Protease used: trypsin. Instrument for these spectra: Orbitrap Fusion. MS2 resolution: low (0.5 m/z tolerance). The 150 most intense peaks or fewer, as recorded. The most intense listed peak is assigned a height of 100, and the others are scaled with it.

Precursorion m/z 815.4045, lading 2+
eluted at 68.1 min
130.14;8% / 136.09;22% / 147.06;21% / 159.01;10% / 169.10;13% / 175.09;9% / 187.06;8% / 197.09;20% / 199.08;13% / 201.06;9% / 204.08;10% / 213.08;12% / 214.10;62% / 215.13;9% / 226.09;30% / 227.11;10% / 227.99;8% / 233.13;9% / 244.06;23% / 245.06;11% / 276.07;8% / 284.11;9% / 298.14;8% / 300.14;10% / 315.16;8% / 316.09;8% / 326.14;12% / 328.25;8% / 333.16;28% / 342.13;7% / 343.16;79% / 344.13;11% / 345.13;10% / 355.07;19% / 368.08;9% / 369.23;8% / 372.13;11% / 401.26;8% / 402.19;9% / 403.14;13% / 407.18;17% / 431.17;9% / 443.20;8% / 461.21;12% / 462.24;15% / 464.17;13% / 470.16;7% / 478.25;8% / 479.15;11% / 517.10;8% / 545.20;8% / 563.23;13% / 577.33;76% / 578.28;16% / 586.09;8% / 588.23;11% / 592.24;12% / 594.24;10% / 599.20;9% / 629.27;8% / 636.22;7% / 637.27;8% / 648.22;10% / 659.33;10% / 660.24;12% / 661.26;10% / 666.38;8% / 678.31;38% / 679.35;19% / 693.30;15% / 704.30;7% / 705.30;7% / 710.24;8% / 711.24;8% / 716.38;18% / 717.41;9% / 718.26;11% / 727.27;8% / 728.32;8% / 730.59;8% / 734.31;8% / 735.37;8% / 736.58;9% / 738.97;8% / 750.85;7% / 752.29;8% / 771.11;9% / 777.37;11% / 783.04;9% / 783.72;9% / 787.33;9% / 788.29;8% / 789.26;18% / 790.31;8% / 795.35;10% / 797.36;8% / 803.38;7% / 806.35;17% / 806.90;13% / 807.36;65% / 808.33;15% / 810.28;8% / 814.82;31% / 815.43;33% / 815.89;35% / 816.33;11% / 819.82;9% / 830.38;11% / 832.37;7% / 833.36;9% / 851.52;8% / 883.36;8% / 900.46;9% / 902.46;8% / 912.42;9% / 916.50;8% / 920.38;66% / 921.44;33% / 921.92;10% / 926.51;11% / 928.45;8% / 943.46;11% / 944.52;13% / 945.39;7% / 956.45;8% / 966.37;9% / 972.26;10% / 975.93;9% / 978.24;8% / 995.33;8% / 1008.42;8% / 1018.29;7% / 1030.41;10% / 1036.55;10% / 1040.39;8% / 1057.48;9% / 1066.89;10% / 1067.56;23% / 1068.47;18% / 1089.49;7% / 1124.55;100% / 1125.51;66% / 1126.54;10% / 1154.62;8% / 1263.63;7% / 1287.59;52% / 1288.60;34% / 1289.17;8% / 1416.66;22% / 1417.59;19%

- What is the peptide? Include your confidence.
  {"VNEYGFIETPFWK": "almost certain, 99%"}

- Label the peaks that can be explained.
  y1-NH3 = 130.14, Y immonium = 136.09, y1 = 147.06, W immonium = 159.01, b2-NH3 = 197.09, b2 = 214.10, a3 or y2-H2O = 315.16, y2-NH3 = 316.09, b3-NH3 = 326.14, y2 = 333.16, b3 = 343.16, y3-H2O = 462.24, a4 = 478.25, b5-H2O = 545.20, b5 = 563.23, y4 = 577.33, y4 M+1 = 578.28, y5 = 678.31, y5 M+1 = 679.35, b6-NH3 = 693.30, b6 = 710.24, y6 = 807.36, y6 M+1 = 808.33, y7-H2O = 902.46, y7 = 920.38, y7 M+1 = 921.44, y8 = 1067.56, y8 M+1 = 1068.47, y9 = 1124.55, y9 M+1 = 1125.51, y10 = 1287.59, y10 M+1 = 1288.60, y11 = 1416.66, y11 M+1 = 1417.59

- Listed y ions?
  y1, y2, y4, y5, y6, y7, y8, y9, y10 and y11.

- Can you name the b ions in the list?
  b2, b3, b5 and b6.

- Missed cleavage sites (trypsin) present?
  No site was missed.